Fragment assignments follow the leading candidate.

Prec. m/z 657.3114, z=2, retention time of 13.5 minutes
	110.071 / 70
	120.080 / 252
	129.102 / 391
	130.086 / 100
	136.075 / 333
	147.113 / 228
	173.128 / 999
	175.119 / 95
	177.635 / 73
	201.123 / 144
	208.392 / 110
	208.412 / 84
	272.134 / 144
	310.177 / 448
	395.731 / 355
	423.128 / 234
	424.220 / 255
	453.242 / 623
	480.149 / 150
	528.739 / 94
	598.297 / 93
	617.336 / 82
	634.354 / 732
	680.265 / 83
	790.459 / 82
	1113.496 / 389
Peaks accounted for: 147.11 = y1, 310.18 = y2, 424.22 = y3, 634.35 = y5, 790.46 = y6, 395.73 = y6²⁺, 453.24 = y7²⁺, 528.74 = y8²⁺, 1113.50 = y9, 201.12 = b2, 680.27 = b6, 129.10 = y1-H2O, 130.09 = y1-NH3, 173.13 = a2, 272.13 = DR internal, 423.13 = C[Trioxidation]DR internal, 480.15 = GC[Trioxidation]DR internal, 136.08 = immonium Y
Assignment: SLGC[Trioxidation]DRPINYK
ID confidence: 85%
Elemental formula: C54H88N16O20S
Monoisotopic mass: 1312.6082 Da
Precursor error: +0.1 ppm
Explained intensity: 87%
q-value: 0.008
Source protein: Prostaglandin reductase 3 (PTGR3, Q8N4Q0)
Protein positions: 215-225
Species: Homo sapiens
Observed mass: 1312.608 Da
Order not fixed by the main ion series: S1-L2, P7-I8

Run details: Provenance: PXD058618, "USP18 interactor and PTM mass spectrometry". Sample: Homo sapiens. Sample details: strain: HEK293T; material: cells (immunoprecipitate gel band); extract: anti-FLAG immunoprecipitation. Protease used: trypsin. How were the spectra acquired? On Q Exactive HF, using HCD.